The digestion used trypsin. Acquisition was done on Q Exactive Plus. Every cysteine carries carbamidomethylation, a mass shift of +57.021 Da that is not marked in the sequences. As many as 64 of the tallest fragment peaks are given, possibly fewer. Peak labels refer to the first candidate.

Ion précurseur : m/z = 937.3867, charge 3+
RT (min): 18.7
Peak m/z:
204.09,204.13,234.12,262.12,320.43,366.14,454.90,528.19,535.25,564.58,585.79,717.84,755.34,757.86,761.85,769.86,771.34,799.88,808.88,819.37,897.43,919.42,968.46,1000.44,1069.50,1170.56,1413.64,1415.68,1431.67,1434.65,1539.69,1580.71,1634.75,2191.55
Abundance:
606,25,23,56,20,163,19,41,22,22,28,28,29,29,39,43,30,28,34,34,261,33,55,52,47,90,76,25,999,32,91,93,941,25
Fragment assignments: y2 at 204.13 | y8 at 897.43 | y9 at 968.46 | y10 at 1069.50 | y11 at 1170.56 | y11^2+ at 585.79 | b2 at 262.12 | b5 at 535.25 | a2 at 234.12 | ox HexNAc at 204.09 | ox HexHexNAc at 366.14 | ox Hex2HexNAc at 528.19 | Y2^2+ at 919.42 | Y3^2+ at 1000.44 | Y0 at 1431.67 | Y1 at 1634.75
Suggested sequence: N(+1378.48)FTTAPAICHDGK
Confidence: probable
Other contenders: none close
Formula: C113H180N20O60S; Monoisotopic mass: 2809.1369 Da; Neutral mass: 2809.138 Da